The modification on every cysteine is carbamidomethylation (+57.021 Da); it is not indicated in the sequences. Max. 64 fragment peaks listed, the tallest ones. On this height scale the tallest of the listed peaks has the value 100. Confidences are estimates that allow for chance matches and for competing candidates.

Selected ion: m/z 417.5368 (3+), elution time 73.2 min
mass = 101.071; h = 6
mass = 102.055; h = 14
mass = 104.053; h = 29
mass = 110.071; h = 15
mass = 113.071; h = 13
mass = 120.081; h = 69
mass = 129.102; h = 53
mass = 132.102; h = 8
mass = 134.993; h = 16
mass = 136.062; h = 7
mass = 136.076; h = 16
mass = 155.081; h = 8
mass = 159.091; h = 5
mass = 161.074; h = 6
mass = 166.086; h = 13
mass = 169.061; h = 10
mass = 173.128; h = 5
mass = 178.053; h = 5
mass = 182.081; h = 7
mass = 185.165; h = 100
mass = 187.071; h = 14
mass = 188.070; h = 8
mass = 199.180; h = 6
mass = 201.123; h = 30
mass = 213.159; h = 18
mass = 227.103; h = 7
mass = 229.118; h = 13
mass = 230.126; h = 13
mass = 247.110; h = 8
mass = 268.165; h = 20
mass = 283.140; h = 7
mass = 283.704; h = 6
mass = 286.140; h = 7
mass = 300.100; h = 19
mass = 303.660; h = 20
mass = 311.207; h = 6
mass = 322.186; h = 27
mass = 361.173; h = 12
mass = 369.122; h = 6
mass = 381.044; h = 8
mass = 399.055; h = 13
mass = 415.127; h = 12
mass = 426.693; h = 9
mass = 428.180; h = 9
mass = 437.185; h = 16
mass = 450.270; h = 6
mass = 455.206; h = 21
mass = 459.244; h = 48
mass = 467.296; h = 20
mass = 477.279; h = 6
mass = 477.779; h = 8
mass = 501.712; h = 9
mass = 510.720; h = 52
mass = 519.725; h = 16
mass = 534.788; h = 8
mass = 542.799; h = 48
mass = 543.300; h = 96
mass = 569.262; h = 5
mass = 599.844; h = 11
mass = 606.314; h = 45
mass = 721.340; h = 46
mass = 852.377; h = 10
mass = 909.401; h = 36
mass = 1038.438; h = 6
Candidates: {"LVEGMDFHRF": "confident, 99%"}
Molecular formula: C57H83N15O15S | Calculated monoisotopic mass: 1249.5914 Da | Bond coverage: 9 of 9
Peak identities: 185.165 is a2+, 120.081 is immonium F, 510.720 is y8-H2O++, 459.244 is y3+, 721.340 is y5+, 606.314 is y4+, 909.401 is y7+, 201.123 is int. VE-CO, 104.053 is immonium M, 322.186 is y2+, 455.206 is y7++, 303.660 is y4++, 213.159 is b2+, 519.725 is y8++, 110.071 is immonium H, 187.071 is int. EG, 102.055 is immonium E, 229.118 is int. VE, 166.086 is y1+, 230.126 is y3++, 361.173 is y5++, 852.377 is y6+, 169.061 is int. EG-H2O, 426.693 is y6++, 286.140 is int. VEG, 1038.438 is y8+, 569.262 is y9++

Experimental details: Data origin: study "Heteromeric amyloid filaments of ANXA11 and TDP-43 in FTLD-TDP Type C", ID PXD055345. Biological source: Homo sapiens. Sample conditions: material: prefrontal cortex, sarkosyl-insoluble filament extract; clinical group: FTLD-TDP type C; extract: sarkosyl-insoluble, chymotrypsin digest; fraction: 1. Peptides were generated by digestion with chymotrypsin. MS instrument: Q Exactive Plus | fragmentation: HCD.